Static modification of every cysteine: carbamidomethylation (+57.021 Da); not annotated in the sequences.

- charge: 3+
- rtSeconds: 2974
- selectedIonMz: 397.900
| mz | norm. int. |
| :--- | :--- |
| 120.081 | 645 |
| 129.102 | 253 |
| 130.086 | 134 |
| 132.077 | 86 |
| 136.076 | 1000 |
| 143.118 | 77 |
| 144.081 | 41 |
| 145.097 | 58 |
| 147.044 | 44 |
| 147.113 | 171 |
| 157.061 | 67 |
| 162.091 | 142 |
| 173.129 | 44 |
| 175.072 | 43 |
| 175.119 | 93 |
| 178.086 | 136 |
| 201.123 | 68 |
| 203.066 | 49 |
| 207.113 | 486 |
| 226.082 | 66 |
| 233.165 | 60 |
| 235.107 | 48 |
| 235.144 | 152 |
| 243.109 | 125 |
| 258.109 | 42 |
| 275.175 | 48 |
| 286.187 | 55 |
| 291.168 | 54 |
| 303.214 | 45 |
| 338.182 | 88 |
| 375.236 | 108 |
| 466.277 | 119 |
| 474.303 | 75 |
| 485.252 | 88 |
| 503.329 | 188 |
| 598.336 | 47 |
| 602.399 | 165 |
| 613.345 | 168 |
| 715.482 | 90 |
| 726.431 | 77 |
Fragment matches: 147.113 y(1)+ +K, 303.214 y(2)+ +R, 503.329 y(4)+ +SL, 602.399 y(5)+ +V, 715.482 y(6)+ +L, 235.107 b(2)+ +SF, 129.102 y(1)-H2O+, 130.086 y(1)-NH3+, 286.187 y(2)-NH3+, 207.113 a(2)+, 120.081 Imm-F
Putative peptide: SFNQLVSLRK
P(correct): 99%
Formula: C53H90N16O15; Theoretical neutral mass: 1190.6772 Da; Intensity explained: 41%; Bonds covered: 6 of 9; Species: Treponema denticola; Neutral mass: 1190.678 Da

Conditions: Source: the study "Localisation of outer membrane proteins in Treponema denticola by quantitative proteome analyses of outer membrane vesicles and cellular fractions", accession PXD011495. The sample is from Treponema denticola ATCC 35405. Conditions of this sample: strain: ATCC 35405. enzyme=trypsin. The mass spectrometer used for acquisition was Q Exactive.